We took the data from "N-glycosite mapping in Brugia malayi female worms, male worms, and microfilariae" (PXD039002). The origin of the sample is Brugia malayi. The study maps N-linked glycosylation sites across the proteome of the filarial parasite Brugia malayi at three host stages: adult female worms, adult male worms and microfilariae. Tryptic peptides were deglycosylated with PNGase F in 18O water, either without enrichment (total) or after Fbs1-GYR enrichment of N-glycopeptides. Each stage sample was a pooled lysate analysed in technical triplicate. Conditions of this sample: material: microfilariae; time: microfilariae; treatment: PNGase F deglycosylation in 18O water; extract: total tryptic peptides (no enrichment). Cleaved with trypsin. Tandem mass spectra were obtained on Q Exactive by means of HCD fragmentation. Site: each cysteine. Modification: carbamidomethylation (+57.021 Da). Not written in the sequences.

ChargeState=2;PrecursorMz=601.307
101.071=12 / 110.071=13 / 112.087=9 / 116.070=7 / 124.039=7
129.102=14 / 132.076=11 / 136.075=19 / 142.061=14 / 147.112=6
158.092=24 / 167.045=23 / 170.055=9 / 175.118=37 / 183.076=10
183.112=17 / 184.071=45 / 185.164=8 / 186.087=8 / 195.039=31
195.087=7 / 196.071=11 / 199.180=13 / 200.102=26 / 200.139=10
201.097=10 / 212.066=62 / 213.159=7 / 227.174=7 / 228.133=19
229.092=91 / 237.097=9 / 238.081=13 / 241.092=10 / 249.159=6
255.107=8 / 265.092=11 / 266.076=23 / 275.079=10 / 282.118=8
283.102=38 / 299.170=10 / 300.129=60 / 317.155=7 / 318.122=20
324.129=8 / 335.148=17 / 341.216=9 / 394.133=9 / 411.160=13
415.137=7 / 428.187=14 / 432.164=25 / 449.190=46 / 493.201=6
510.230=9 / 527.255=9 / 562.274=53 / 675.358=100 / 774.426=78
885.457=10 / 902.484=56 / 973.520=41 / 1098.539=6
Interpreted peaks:
| m/z | ion |
|---|---|
| 101.071 | Q immonium |
| 112.087 | R-NH3 immonium |
| 158.092 | y_1-NH3 |
| 175.118 | y_1 |
| 185.164 | internal VL-CO |
| 186.087 | internal NA |
| 199.180 | internal LI-CO |
| 200.102 | internal AQ |
| 200.139 | internal QV-CO |
| 201.097 | a_2 |
| 212.066 | b_2-NH3 |
| 213.159 | internal VL |
| 227.174 | internal LI |
| 228.133 | internal QV |
| 229.092 | b_2 |
| 275.079 | internal NC |
| 282.118 | b_3-H2O |
| 283.102 | b_3-NH3 |
| 299.170 | internal AQV |
| 300.129 | b_3 |
| 318.122 | y_2-NH3 |
| 335.148 | y_2 |
| 341.216 | internal QVL |
| 411.160 | b_4-NH3 |
| 428.187 | b_4 |
| 432.164 | y_3-NH3 |
| 449.190 | y_3 |
| 510.230 | b_5-NH3 |
| 527.255 | b_5 |
| 562.274 | y_4 |
| 675.358 | y_5 |
| 774.426 | y_6 |
| 885.457 | y_7-NH3 |
| 902.484 | y_7 |
| 973.520 | y_8 |
Ranking:
#1 NNAQVLINCR (0.99)
PTMs: only the fixed ones
Monoisotopic mass: 1200.6033 Da
Intensity explained: 73%
Backbone bonds with an ion: 8 of 9
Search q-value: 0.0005
Species: Brugia malayi
Order taken from the database: none